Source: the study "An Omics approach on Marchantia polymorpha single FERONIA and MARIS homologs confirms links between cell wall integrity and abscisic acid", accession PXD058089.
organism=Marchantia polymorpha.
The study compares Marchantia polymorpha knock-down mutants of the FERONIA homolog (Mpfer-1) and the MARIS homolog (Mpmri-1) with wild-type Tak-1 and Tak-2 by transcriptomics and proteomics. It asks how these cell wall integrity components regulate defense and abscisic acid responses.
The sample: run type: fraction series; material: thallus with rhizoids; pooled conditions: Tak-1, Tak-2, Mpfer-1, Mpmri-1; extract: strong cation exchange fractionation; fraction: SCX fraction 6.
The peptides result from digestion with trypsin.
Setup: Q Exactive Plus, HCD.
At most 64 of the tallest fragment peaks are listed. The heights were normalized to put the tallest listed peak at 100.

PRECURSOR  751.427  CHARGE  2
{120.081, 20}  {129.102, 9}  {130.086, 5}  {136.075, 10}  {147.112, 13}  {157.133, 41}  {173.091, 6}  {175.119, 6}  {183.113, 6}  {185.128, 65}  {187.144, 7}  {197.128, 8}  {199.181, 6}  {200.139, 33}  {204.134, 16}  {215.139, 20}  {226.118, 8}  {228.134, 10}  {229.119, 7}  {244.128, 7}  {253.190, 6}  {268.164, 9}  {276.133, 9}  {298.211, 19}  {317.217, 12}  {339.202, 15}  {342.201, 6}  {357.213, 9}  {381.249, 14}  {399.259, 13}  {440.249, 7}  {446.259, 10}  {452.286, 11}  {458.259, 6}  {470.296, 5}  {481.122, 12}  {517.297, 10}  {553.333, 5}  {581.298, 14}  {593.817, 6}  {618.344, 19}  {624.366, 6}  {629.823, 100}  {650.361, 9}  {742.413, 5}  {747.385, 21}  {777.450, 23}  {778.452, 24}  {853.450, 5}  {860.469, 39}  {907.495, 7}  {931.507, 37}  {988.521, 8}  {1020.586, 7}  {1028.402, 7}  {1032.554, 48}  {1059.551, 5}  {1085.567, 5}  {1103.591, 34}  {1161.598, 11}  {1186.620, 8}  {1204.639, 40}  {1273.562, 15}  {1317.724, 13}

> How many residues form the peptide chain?
Its length is 15 residues.

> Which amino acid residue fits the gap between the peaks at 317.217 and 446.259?
That is a gap of 129.042, so it matches glutamate (E) (residue mass 129.043).

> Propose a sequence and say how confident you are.
ALLTATALETAELGK
Probability correct: 0.99

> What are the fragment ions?
147.112 y1; 204.134 y2; 317.217 y3; 446.259 y4; 517.297 y5; 618.344 y6; 747.385 y7; 860.469 y8; 931.507 y9; 1032.554 y10; 1103.591 y11; 1204.639 y12; 1317.724 y13; 185.128 b2; 298.211 b3; 399.259 b4; 470.296 b5; 129.102 y1-H2O; 130.086 y1-NH3; 1186.620 y12-H2O; 593.817 y12-H2O²⁺; 650.361 y13-H2O²⁺; 381.249 b4-H2O; 452.286 b5-H2O; 553.333 b6-H2O; 624.366 b7-H2O; 157.133 a2; 742.413 precursor-H2O²⁺; 173.091 internal TA; 187.144 internal LT-CO; 197.128 internal LT-H2O; 215.139 internal LT; 226.118 internal ATA-H2O; 244.128 internal ATA; 357.213 internal ATAL

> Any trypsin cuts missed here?
Zero missed sites.

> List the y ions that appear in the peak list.
y1, y2, y3, y4, y5, y6, y7, y8, y9, y10, y11, y12 and y13.